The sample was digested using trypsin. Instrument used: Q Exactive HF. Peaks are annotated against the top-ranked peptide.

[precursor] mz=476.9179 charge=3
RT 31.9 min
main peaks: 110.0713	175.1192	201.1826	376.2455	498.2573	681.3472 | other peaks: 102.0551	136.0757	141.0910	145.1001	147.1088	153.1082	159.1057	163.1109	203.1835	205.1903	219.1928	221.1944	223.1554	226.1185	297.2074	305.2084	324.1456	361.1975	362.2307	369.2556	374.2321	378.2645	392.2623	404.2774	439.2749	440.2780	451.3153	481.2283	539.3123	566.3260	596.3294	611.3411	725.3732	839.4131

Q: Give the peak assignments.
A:
y1 175.12
y2 361.20
y3 498.26
y4 611.34
b1 362.23
b3 566.33
b4 681.35
y3-NH3 481.23
internal HW 324.15
imm. H 110.07

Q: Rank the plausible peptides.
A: [iTRAQ8plex]-GFGDHIHWR [99%]